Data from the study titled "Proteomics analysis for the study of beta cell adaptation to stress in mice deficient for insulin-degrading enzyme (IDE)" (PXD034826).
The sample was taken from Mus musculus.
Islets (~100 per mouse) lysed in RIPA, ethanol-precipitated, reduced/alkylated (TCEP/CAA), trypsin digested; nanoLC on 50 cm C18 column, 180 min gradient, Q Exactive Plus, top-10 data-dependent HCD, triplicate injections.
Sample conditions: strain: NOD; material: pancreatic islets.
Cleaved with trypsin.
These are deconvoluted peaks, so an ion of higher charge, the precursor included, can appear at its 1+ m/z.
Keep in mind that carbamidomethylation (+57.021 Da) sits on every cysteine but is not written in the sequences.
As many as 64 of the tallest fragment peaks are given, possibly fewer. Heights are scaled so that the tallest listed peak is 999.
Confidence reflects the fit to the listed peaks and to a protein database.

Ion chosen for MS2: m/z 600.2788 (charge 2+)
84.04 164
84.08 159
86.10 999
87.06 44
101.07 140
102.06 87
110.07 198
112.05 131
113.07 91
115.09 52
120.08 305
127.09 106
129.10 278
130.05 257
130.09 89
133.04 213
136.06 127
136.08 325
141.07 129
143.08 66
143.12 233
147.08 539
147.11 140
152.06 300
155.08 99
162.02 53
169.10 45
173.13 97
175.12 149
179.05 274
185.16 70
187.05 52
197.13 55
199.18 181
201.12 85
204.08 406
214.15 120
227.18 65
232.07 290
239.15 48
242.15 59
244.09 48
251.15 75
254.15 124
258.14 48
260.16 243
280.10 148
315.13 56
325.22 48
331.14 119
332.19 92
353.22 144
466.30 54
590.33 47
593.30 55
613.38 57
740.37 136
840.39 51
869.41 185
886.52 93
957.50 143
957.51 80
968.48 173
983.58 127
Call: CAVEFNFGQK
Match confidence: 99%
Competing matches: none
Molecular formula: C53H78N14O16S
Calculated monoisotopic mass: 1198.5441 Da
Precursor mass error: -0.9 ppm
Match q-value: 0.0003
From protein: Heterogeneous nuclear ribonucleoprotein U (Hnrnpu, Q8VEK3)
Protein positions: 429-438
Neutral mass: 1198.543 Da
Stretches of unproven order: C1-A2, N6-F7, G8-Q9
Fragment matches: 204.08 [a(2)] | 120.08 [imm. F] | 232.07 [b(2)] | 129.10 [y(1)-H2O] | 133.04 [a(1)] | 869.41 [y(7)] | 968.48 [y(8)] | 84.04 [imm. E-H2O] | 84.08 [imm. K-NH3] | 101.07 [imm. Q] | 147.11 [y(1)] | 740.37 [y(6)] | 331.14 [b(3)] | 332.19 [y(3)] | 130.09 [y(1)-NH3] | 102.06 [imm. E] | 593.30 [y(5)] | 258.14 [y(2)-NH3] | 87.06 [imm. N]